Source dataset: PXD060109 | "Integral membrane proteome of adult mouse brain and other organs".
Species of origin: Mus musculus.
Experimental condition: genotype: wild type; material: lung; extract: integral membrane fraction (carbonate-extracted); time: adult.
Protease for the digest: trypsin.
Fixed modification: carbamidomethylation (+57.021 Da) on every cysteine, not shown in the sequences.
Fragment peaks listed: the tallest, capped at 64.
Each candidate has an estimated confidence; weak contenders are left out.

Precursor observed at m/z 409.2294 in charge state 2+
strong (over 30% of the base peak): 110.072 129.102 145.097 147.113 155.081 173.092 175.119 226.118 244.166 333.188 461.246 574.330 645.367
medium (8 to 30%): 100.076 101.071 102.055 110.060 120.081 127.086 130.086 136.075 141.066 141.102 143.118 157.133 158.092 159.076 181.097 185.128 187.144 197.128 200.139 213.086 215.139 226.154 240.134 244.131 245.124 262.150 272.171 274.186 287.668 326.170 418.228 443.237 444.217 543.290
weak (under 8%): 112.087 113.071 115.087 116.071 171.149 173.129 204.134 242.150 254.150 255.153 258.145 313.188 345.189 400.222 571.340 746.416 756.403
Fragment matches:
ion	m/z
y1	175.119
y2	262.150
y3	333.188
y4	461.246
y5	574.330
y5++	287.668
y6	645.367
y7	746.416
b2	173.092
b3	244.131
y1-NH3	158.092
y2-NH3	245.124
y4-H2O	443.237
y4-NH3	444.217
b2-H2O	155.081
b3-H2O	226.118
a2	145.097
precursor-H2O++	400.222
int. AS-H2O	141.066
int. AL-CO	157.133
int. AS	159.076
int. AL	185.128
int. LQ	242.150
int. ALQ	313.188
Q immonium	101.071
R-NH3 immonium	112.087
Candidates, best first:
#1 ATALQASR: firm
Molecular formula: C33H60N12O12; Theoretical neutral mass: 816.4454 Da; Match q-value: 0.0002; Measured neutral mass: 816.444 Da; Order not shown by the fragments: none